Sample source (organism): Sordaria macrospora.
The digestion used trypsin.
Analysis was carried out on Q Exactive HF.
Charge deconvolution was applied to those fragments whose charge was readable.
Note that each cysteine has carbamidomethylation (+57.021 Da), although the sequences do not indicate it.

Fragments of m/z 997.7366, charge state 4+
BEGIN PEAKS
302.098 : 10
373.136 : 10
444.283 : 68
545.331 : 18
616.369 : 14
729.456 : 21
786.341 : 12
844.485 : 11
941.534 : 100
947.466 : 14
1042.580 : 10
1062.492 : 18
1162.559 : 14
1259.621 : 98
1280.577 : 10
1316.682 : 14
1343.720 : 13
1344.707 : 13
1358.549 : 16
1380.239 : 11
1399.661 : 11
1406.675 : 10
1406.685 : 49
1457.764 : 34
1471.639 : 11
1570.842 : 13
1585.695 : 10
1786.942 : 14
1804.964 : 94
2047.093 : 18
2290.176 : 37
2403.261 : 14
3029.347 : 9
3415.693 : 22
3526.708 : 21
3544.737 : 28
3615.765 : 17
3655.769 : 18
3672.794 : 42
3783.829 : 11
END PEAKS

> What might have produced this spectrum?
* ADEGAEYDQHIEINLNELEPHINGPFTPDLATPISK: 0.99

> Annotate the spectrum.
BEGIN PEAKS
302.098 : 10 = DEG internal
373.136 : 10 = b4
444.283 : 68 = y4
545.331 : 18 = y5
616.369 : 14 = y6
729.456 : 21 = y7
786.341 : 12 = unknown
844.485 : 11 = y8
941.534 : 100 = y9
947.466 : 14 = unknown
1042.580 : 10 = y10
1062.492 : 18 = unknown
1162.559 : 14 = unknown
1259.621 : 98 = unknown
1280.577 : 10 = unknown
1316.682 : 14 = unknown
1343.720 : 13 = y13
1344.707 : 13 = unknown
1358.549 : 16 = b12
1380.239 : 11 = unknown
1399.661 : 11 = unknown
1406.675 : 10 = unknown
1406.685 : 49 = unknown
1457.764 : 34 = y14
1471.639 : 11 = b13
1570.842 : 13 = y15
1585.695 : 10 = b14
1786.942 : 14 = y17-H2O
1804.964 : 94 = y17
2047.093 : 18 = y19
2290.176 : 37 = y21
2403.261 : 14 = y22
3029.347 : 9 = unknown
3415.693 : 22 = y30
3526.708 : 21 = unknown
3544.737 : 28 = y31
3615.765 : 17 = y32
3655.769 : 18 = y33-NH3
3672.794 : 42 = y33
3783.829 : 11 = y34-H2O
END PEAKS

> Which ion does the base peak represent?
The peak at m/z 941.534 is the ion y9, which here means the last 9 residues (PDLATPISK), charge 1+.

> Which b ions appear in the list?
b4, b12, b13 and b14.

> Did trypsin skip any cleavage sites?
Missed cleavages: none.